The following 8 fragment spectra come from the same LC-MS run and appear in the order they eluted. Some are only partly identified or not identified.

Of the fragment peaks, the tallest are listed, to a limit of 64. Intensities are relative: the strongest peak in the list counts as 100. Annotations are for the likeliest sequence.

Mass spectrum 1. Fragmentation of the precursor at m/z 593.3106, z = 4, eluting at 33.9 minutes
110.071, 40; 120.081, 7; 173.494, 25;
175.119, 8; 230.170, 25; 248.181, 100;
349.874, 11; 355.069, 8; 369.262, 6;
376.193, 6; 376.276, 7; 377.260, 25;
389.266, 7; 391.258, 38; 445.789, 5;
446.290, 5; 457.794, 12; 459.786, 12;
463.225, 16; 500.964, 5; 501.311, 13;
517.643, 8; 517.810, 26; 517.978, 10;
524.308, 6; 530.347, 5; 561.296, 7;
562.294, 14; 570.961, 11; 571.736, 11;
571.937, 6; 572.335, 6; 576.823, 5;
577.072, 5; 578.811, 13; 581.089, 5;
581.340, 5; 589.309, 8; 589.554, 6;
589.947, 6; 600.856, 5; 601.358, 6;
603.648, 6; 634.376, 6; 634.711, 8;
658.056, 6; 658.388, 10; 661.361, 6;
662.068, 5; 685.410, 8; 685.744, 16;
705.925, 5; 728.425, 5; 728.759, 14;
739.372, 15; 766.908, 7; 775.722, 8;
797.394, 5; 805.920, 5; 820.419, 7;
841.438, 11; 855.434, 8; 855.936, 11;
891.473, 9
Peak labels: 175.119 (y(1)); 376.193 (y(4)); 463.225 (y(5)); 562.294 (y(6)); 661.361 (y(7)); 855.434 (b(17)^2); 603.648 (b(18)^3); 578.811 (b(11)-17^2); 739.372 (b(14)-17^2); 120.081 (imm(F)); 230.170 (whole tag); 855.936 (b(17)^2+i)
Candidate peptides:
- [+229.1629]-GR[+28.0313]GGGGGGFRGFSSGSAVVSGGSR	0.15
- [+229.1629]-GRGGGGGGFR[+28.0313]GFSSGSAVVSGGSR	0.15

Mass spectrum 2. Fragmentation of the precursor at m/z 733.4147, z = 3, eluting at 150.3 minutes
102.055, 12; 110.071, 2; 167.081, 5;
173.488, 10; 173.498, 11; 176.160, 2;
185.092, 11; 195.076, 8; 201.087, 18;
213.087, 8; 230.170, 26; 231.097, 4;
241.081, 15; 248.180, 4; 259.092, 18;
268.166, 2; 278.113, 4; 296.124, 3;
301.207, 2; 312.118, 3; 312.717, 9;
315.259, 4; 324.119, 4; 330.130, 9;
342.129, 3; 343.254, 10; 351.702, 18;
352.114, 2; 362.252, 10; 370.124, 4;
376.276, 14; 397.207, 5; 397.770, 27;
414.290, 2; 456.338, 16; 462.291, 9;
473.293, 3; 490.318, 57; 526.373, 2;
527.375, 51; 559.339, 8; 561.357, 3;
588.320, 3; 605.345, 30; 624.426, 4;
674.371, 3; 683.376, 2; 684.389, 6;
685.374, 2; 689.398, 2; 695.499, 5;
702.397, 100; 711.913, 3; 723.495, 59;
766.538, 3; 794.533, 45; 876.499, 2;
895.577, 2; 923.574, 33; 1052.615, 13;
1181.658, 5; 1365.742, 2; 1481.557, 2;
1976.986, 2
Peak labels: 376.276 (y(1)); 490.318 (y(2)); 605.345 (y(3)); 702.397 (y(4)); 351.702 (y(4)^2); 343.254 (b(1)); 456.338 (b(2)); 527.375 (b(3)); 624.426 (b(4)); 723.495 (b(5)); 794.533 (b(6)); 923.574 (b(7)); 1052.615 (b(8)); 1181.658 (b(9)); 473.293 (y(2)-17); 588.320 (y(3)-17); 684.389 (y(4)-18); 685.374 (y(4)-17); 1365.742 (b(11)-18); 315.259 (a(1)); 695.499 (a(5)); 766.538 (a(6)); 895.577 (a(7)); 185.092 (PN[+0.9840]-28 internal); 201.087 (AE internal); 213.087 (PN[+0.9840] internal); 231.097 (ET internal); 241.081 (EE-18 internal); 259.092 (EE internal); 268.166 (APV internal); 312.118 (AEE-18 internal); 330.130 (AEE internal); 397.207 (PVAE internal); 102.055 (imm(E)); 230.170 (whole tag)
Candidate peptides:
- [+229.1629]-LIAPVAEEETTIPN[+0.9840]NK[+229.1629]	0.99
Chemical formula: C92[13C]8H166N20[15N]2O32
Calculated mass: 2197.2248 Da

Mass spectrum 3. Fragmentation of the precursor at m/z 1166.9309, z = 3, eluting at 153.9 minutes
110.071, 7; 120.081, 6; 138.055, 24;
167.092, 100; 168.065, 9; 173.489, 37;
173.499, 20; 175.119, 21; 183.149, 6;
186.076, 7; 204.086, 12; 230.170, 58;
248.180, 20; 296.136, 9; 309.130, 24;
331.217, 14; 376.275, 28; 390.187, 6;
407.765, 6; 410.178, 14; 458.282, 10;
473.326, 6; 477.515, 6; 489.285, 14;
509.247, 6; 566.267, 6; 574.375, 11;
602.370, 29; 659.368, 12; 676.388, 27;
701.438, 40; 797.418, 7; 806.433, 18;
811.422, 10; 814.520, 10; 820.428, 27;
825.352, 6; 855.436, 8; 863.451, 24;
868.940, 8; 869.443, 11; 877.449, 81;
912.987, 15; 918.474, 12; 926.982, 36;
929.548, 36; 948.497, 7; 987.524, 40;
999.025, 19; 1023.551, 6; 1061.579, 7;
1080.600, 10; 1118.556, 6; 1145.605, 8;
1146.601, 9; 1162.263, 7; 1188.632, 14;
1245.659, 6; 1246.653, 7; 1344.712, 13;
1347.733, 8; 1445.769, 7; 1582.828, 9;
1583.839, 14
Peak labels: 175.119 (y(1)); 331.217 (b(1)); 489.285 (b(3)); 602.370 (b(4)); 701.438 (b(5)); 814.520 (b(6)); 929.548 (b(7)); 1188.632 (b(10)); 1245.659 (b(11)); 1344.712 (b(12)); 1445.769 (b(13)); 820.428 (b(14)^2); 877.449 (b(15)^2); 926.982 (b(16)^2); 676.388 (y(6)-64); 1080.600 (y(10)-64); 1582.828 (y(14)-64); 811.422 (b(14)-18^2); 868.940 (b(15)-17^2); 918.474 (b(16)-17^2); 574.375 (a(4)); 1145.605 (precursor-64^3); 410.178 (TH[+57.0215]N internal); 509.247 (VTH[+57.0215]N internal); 110.071 (imm(H)); 230.170 (whole tag); 869.443 (b(15)-17^2+i); 1246.653 (b(11)+i); 1583.839 (y(14)-64+i)
Candidate peptides:
- [+229.1629]-TTGIVLDSGDGVTH[+57.0215]NVPIYEGYALPHAIM[+15.9949]R	0.30
- [+229.1629]-TTGIVLDSGDGVTH[+57.0215]NVPIYEGYALP[+15.9949]HAIMR	0.05

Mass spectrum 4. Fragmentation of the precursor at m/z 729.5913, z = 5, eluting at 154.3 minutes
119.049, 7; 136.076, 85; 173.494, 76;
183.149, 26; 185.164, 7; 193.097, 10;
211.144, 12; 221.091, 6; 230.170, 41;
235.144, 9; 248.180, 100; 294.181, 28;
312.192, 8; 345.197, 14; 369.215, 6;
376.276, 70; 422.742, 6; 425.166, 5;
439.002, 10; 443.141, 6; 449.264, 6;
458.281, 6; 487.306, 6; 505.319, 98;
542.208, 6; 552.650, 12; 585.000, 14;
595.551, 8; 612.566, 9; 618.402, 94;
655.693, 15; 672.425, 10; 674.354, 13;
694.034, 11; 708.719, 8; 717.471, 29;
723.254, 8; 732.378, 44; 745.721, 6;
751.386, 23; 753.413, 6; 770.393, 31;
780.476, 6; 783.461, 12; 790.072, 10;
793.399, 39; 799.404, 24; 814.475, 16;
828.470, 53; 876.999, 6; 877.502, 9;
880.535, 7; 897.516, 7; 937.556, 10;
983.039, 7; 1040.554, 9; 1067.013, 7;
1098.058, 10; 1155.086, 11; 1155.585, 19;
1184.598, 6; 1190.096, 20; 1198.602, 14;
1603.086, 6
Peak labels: 376.276 (y(1)); 505.319 (y(2)); 618.402 (y(3)); 717.471 (y(4)); 880.535 (y(5)); 937.556 (y(6)); 828.470 (b(10)^2); 552.650 (b(10)^3); 876.999 (b(11)^2); 585.000 (b(11)^3); 983.039 (b(13)^2); 655.693 (b(13)^3); 1040.554 (b(14)^2); 694.034 (b(14)^3); 1098.058 (b(15)^2); 732.378 (b(15)^3); 751.386 (b(16)^3); 1155.086 (b(17)^2); 770.393 (b(17)^3); 1198.602 (b(18)^2); 799.404 (b(18)^3); 487.306 (y(2)-18); 1190.096 (b(18)-17^2); 183.149 (PL-28 internal); 211.144 (PL internal); 294.181 (PLT-18 internal); 312.192 (PLT internal); 369.215 (PLTG internal); 443.141 (PDDD internal); 136.076 (imm(Y)); 230.170 (whole tag); 877.502 (b(11)^2+i); 1155.585 (b(17)^2+i)
Candidate peptides:
- [+229.1629]-TK[+229.1629]DSVHLTWEPPDDDGGSPLTGYVIEK[+229.1629]	0.90
Chemical formula: C155[13C]12H258N35[15N]3O52
Calculated mass: 3642.9026 Da

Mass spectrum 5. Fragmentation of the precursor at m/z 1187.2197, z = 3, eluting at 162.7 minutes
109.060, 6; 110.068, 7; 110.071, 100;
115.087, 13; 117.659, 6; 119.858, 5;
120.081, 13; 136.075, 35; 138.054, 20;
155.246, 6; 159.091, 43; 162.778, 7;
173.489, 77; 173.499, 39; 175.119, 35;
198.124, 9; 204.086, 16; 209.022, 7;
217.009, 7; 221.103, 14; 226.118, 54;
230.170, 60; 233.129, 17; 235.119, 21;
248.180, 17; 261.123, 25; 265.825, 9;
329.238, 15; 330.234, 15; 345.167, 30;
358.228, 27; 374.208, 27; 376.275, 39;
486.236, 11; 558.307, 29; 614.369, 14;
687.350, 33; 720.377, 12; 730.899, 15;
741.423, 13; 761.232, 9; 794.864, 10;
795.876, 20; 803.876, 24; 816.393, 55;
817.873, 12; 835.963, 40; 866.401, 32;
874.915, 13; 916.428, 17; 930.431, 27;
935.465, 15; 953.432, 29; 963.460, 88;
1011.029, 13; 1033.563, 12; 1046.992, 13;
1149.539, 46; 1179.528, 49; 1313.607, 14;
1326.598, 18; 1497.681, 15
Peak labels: 175.119 (y(1)); 866.401 (y(8)); 953.432 (y(9)); 1179.528 (y(11)); 1326.598 (y(12)); 358.228 (b(1)); 558.307 (b(3)); 687.350 (b(4)); 816.393 (b(5)); 963.460 (b(6)); 1149.539 (b(7)); 1497.681 (b(10)); 817.873 (b(11)^2); 930.431 (b(13)^2); 330.234 (a(1)); 935.465 (a(6)); 198.124 (PQ-28 internal); 226.118 (PQ internal); 233.129 (PY-28 internal); 235.119 (HP internal); 261.123 (PY internal); 374.208 (PYI internal); 486.236 (PQPY internal); 110.071 (imm(H)); 120.081 (imm(F)); 136.075 (imm(Y)); 159.091 (imm(W)); 230.170 (whole tag)
Candidate peptides:
- [+229.1629]-QAEEEFWYGQHPQPYIFPESPGGTSYER isolated at M+1	0.99
Chemical formula: C161[13C]4H225N38[15N]O50
Calculated mass: 3557.6367 Da

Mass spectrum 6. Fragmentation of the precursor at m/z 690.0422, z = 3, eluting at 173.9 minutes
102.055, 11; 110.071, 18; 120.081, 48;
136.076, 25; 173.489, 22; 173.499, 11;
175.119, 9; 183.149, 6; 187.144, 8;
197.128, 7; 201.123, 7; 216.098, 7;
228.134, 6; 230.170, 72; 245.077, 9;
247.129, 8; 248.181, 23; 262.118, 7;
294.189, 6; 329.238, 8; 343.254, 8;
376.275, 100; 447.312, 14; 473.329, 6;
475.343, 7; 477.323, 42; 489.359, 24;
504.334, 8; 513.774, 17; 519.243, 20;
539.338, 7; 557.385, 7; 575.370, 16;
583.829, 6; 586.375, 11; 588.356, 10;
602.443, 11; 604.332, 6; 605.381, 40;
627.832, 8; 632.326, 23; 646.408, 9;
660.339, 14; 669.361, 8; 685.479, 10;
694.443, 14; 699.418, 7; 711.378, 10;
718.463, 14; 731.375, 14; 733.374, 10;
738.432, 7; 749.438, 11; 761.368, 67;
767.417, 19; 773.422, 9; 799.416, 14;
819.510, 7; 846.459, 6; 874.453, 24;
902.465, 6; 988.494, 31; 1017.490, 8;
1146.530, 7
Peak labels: 376.275 (y(1)); 477.323 (y(2)); 605.381 (y(3)); 718.463 (y(4)); 819.510 (y(5)); 519.243 (b(2)); 632.326 (b(3)); 761.368 (b(4)); 874.453 (b(5)); 988.494 (b(6)); 588.356 (y(3)-17); 294.189 (y(3)-18^2); 604.332 (a(3)); 733.374 (a(4)); 846.459 (a(5)); 216.098 (NT internal); 228.134 (IN internal); 262.118 (NF internal); 102.055 (imm(E)); 120.081 (imm(F)); 230.170 (whole tag)
Candidate peptides:
- [+229.1629]-C[+57.0215]Q[+0.9840]LEINFNTLQTK[+229.1629]	0.99
Chemical formula: C85[13C]8H152N20[15N]2O28S
Calculated mass: 2067.1076 Da
Protein: Actinin, alpha 4 (ACTN4, A0A0B8S0C5)

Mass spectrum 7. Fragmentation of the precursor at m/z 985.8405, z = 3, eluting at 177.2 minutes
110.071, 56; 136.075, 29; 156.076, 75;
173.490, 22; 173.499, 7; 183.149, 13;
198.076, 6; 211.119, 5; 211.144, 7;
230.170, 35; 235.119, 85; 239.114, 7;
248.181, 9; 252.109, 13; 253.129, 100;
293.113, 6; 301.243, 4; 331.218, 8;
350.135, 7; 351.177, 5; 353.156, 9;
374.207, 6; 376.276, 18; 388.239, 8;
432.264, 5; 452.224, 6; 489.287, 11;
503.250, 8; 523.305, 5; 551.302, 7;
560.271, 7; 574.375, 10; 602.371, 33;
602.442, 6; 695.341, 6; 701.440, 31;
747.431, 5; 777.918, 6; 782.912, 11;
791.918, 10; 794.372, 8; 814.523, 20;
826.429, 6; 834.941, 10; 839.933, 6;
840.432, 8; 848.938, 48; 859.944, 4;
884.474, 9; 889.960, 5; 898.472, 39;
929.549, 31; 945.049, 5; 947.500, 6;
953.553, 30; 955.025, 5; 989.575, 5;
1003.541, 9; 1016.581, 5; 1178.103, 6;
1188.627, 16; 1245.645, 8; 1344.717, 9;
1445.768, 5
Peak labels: 156.076 (y(1)); 253.129 (y(2)); 848.938 (y(15)^2); 331.218 (b(1)); 432.264 (b(2)); 489.287 (b(3)); 602.371 (b(4)); 701.440 (b(5)); 814.523 (b(6)); 929.549 (b(7)); 947.500 (b(17)^2); 235.119 (y(2)-18); 839.933 (y(15)-18^2); 574.375 (a(4)); 183.149 (PI-28 internal); 211.119 (TH-28 internal); 211.144 (PI internal); 239.114 (TH internal); 293.113 (YE internal); 350.135 (YEG internal); 374.207 (PIY internal); 503.250 (PIYE internal); 560.271 (PIYEG internal); 110.071 (imm(H)); 136.075 (imm(Y)); 230.170 (whole tag); 840.432 (y(15)-18^2+i)
Candidate peptides:
- [+229.1629]-TTGIVLDTGDGVTHTVPIYEGYALPH	0.90
Chemical formula: C131[13C]4H208N31[15N]O42
Calculated mass: 2954.5228 Da

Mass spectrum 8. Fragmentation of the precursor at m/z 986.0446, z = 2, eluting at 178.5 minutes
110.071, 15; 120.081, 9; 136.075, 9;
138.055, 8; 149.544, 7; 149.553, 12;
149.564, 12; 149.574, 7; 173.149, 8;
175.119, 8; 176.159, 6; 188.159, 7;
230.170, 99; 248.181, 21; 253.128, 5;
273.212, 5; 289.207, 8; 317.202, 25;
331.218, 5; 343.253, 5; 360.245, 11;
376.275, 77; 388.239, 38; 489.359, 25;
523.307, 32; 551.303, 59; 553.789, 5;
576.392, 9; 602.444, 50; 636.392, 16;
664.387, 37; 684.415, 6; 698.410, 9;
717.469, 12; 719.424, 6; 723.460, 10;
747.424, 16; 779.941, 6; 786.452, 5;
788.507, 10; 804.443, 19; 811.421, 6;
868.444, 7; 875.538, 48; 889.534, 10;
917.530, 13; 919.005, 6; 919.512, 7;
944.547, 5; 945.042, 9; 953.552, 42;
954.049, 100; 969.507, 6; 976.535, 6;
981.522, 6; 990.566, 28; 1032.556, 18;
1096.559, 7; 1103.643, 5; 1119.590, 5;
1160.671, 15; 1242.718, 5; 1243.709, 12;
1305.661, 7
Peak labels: 376.275 (y(1)); 489.359 (y(2)); 602.444 (y(3)); 717.469 (y(4)); 788.507 (y(5)); 875.538 (y(6)); 990.566 (y(7)); 1103.643 (y(8)); 1160.671 (y(9)); 317.202 (b(1)); 388.239 (b(2)); 551.303 (b(3)); 664.387 (b(4)); 811.421 (b(5)); 868.444 (b(6)); 981.522 (b(7)); 1096.559 (b(8)); 1243.709 (y(10)-64); 747.424 (b(5)-64); 804.443 (b(6)-64); 917.530 (b(7)-64); 1032.556 (b(8)-64); 1119.590 (b(9)-64); 289.207 (a(1)); 360.245 (a(2)); 523.307 (a(3)); 636.392 (a(4)); 954.049 (precursor-64^2); 136.075 (imm(Y)); 230.170 (whole tag)
Candidate peptides:
- [+229.1629]-SAYLM[+15.9949]GLN[+0.9840]SADLLK[+229.1629]	0.99
Chemical formula: C82[13C]8H149N17[15N]2O27S
Calculated mass: 1970.0800 Da

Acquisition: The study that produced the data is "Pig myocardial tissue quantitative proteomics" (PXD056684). Organism: Sus scrofa domesticus. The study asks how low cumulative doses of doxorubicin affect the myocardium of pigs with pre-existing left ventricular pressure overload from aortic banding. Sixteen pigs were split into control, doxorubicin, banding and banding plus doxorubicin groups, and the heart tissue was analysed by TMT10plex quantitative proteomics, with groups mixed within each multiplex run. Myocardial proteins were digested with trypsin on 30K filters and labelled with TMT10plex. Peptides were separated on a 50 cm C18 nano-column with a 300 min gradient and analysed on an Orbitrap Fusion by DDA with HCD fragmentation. Conditions of this sample: strain: Large White; material: myocardial tissue. Peptides were produced with trypsin as the protease. Fragmentation by HCD; spectra measured on Orbitrap Fusion.